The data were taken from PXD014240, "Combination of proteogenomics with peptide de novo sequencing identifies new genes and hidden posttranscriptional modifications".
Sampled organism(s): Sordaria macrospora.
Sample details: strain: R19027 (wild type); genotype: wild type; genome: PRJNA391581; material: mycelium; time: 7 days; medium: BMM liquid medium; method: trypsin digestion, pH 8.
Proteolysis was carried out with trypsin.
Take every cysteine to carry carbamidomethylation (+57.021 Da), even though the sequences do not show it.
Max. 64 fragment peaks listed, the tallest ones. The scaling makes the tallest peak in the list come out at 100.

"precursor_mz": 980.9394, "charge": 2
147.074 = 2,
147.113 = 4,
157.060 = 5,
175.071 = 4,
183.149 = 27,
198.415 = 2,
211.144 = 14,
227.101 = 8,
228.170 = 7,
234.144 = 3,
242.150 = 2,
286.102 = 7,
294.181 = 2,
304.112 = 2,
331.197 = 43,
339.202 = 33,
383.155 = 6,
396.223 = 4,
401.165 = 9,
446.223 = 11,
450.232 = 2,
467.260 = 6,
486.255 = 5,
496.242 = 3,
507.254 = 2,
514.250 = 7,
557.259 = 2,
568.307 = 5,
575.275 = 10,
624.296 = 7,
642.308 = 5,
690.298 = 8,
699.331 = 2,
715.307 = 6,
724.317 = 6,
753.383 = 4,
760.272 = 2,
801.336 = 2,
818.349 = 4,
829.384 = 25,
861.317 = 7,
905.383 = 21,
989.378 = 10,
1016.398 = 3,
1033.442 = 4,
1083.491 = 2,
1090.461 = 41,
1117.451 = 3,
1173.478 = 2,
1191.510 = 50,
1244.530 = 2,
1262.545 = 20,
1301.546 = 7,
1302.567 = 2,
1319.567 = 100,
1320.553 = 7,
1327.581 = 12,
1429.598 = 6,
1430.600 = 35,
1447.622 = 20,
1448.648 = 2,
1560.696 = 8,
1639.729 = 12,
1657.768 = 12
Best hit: SSEPIQGATGQSQDEDPSK, 99%
Modifications: none
Mass error: -0.8 ppm
Explained intensity: 86%
Cleavages seen: 16 of 18
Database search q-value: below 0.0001
Protein: Uncharacterized protein (SMACR_00110, A0A8S8ZVM6)
Protein positions: 147-165
Organism: Sordaria macrospora
Neutral mass: 1959.864 Da
Matched peaks:
* 1319.57 = y13
* 1191.51 = y11
* 331.20 = y3
* 1090.46 = y10
* 1430.60 = y14-NH3
* 339.20 = int. PIQ
* 183.15 = int. PI-CO
* 829.38 = y16^2
* 905.38 = y8
* 1262.55 = y12
* 1447.62 = y14
* 211.14 = int. PI
* 1657.77 = y16
* 446.22 = y4
* 401.17 = b4
* 690.30 = y6
* 227.10 = int. EP
* 1560.70 = y15
* 514.25 = b5
* 286.10 = b3-H2O
* 624.30 = b6-H2O
* 1301.55 = y13-H2O
* 715.31 = y14-H2O^2
* 383.16 = b4-H2O
* 724.32 = y14^2
* 467.26 = int. PIQGA
* 642.31 = b6
* 157.06 = b2-H2O
* 568.31 = int. PIQGAT
* 486.26 = a5
* 818.35 = y7
* 396.22 = int. PIQG
* 175.07 = b2
* 1033.44 = y9
* 147.11 = y1
* 234.14 = y2
* 496.24 = b5-H2O
* 1244.53 = y12-H2O
* 557.26 = y5-H2O
* 699.33 = b7
* 147.07 = a2
* 242.15 = int. IQ
* 304.11 = b3